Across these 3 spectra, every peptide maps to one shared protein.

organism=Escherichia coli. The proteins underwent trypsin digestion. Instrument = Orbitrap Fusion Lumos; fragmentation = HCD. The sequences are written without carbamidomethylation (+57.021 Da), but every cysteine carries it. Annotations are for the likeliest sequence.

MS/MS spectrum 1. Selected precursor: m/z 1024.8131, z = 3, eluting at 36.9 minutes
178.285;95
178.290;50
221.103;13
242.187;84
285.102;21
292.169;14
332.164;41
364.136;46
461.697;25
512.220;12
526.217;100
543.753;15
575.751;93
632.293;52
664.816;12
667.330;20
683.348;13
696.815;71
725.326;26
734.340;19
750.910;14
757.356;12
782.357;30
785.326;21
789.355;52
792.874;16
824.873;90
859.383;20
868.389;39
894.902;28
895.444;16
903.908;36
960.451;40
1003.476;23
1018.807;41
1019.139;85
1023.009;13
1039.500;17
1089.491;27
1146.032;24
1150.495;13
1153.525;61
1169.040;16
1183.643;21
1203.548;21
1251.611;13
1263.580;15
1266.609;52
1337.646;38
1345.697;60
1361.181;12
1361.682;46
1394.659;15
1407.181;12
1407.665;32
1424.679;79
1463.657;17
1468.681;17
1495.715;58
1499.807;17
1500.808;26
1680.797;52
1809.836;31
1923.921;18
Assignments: 667.330 is y5+ | 782.357 is y6+ | 895.444 is y7+ | 1153.525 is y9+ | 1266.609 is y10+ | 1337.646 is y11+ | 1424.679 is y12+ | 1495.715 is y13+ | 1680.797 is y15+ | 1809.836 is y16+ | 1394.659 is y26++ | 285.102 is b2+ | 785.326 is b8+ | 461.697 is b9++ | 526.217 is b10++ | 1150.495 is b11+ | 575.751 is b11++ | 1263.580 is b12+ | 632.293 is b12++ | 696.815 is b13++ | 725.326 is b14++ | 789.355 is b15++ | 824.873 is b16++ | 868.389 is b17++ | 903.908 is b18++ | 960.451 is b19++ | 1089.491 is b21++ | 1146.032 is b22++ | 1203.548 is b23++ | 1463.657 is b27++ | 242.187 is y2-H2O+ | 1407.665 is y12-NH3+ | 221.103 is b2-CH4SO+ | 859.383 is b17-H2O++ | 894.902 is b18-H2O++ | 1003.476 is precursor-CH4SO+++ | 1018.807 is precursor-H2O+++ | 1019.139 is precursor-NH3+++
Plausible peptides:
#1 HM[Oxidation]TADAAAHEVIEGQASALEELDDEYLK (99%)

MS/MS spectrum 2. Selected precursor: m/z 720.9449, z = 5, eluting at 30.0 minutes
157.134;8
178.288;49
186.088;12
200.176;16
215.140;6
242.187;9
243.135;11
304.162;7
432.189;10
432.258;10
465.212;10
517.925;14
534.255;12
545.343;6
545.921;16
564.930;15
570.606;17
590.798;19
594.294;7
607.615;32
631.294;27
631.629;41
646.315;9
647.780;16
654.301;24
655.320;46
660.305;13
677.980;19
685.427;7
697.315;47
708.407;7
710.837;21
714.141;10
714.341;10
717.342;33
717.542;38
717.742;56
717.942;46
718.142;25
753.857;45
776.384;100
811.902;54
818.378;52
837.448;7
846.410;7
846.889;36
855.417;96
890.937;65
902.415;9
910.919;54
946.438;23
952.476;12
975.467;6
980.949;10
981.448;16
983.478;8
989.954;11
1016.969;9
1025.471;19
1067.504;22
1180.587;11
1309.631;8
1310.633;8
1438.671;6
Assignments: 304.162 is y2+ | 432.258 is y3+ | 545.343 is y4+ | 708.407 is y5+ | 837.448 is y6+ | 952.476 is y7+ | 1067.504 is y8+ | 534.255 is y8++ | 1180.587 is y9+ | 590.798 is y9++ | 1309.631 is y10+ | 655.320 is y10++ | 1438.671 is y11+ | 776.384 is y12++ | 517.925 is y12+++ | 811.902 is y13++ | 855.417 is y14++ | 890.937 is y15++ | 594.294 is y15+++ | 983.478 is y17++ | 647.780 is b12++ | 432.189 is b12+++ | 697.315 is b13++ | 465.212 is b13+++ | 753.857 is b14++ | 818.378 is b15++ | 545.921 is b15+++ | 846.889 is b16++ | 564.930 is b16+++ | 910.919 is b17++ | 607.615 is b17+++ | 946.438 is b18++ | 631.294 is b18+++ | 989.954 is b19++ | 660.305 is b19+++ | 1025.471 is b20++ | 646.315 is y10-H2O++ | 710.837 is y11-H2O++ | 846.410 is y14-H2O++ | 980.949 is b19-H2O++ | 981.448 is b19-NH3++ | 717.342 is precursor-H2O^5 | 717.542 is precursor-NH3^5 | 186.088 is GQ internal | 215.140 is IE-CO internal | 242.187 is LK internal | 243.135 is IE internal | 631.629 is b18+++ M+1 | 717.742 is precursor-NH3^5 M+1 | 717.942 is precursor-NH3^5 M+2 | 718.142 is precursor-NH3^5 M+3 | 1310.633 is y10+ M+1
Plausible peptides:
#1 DKHM[Oxidation]TADAAAHEVIEGQASALEELDDEYLKER (99%)

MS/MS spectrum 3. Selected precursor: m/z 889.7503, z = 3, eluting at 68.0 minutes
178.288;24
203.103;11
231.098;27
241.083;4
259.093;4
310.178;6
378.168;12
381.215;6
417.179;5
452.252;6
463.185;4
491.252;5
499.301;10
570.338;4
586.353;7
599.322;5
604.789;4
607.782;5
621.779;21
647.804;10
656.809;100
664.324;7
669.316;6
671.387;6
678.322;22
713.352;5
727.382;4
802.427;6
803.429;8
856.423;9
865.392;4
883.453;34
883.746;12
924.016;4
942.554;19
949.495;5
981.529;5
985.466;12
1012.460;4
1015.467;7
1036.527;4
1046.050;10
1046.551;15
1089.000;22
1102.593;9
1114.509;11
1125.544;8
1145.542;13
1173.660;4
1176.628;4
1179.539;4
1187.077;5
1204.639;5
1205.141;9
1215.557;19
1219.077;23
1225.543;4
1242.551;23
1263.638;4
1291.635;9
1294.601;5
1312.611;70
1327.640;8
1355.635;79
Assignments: 310.178 is y2+ | 381.215 is y3+ | 452.252 is y4+ | 599.322 is y5+ | 727.382 is y6+ | 856.423 is y7+ | 985.466 is y8+ | 1114.509 is y9+ | 1215.557 is y10+ | 1312.611 is y11+ | 656.809 is y11++ | 713.352 is y12++ | 1015.467 is y17++ | 1089.000 is y18++ | 1145.542 is y19++ | 1219.077 is y20++ | 231.098 is b2+ | 378.168 is b3+ | 491.252 is b4+ | 1242.551 is b10+ | 621.779 is b10++ | 1355.635 is b11+ | 678.322 is b11++ | 1179.539 is b20++ | 1294.601 is y11-H2O+ | 647.804 is y11-H2O++ | 1187.077 is y20-CH4SO++ | 1291.635 is b11-CH4SO+ | 669.316 is b11-H2O++ | 203.103 is a2+ | 1327.640 is a11+ | 883.746 is precursor-H2O+++ | 241.083 is EE-H2O internal | 259.093 is EE internal
Plausible peptides:
#1 TEFLFM[Oxidation]DRDALPTEEEQFAAYK (99%)

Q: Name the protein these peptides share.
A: Phosphoenolpyruvate-protein phosphotransferase (ptsI, P08839).

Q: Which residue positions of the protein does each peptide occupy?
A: DKHMTADAAAHEVIEGQASALEELDDEYLKER (95-126), HMTADAAAHEVIEGQASALEELDDEYLK (97-124), TEFLFMDRDALPTEEEQFAAYK (297-318).

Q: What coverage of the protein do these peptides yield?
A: The sequence coverage is 54 of 575 residues, equal to 9%.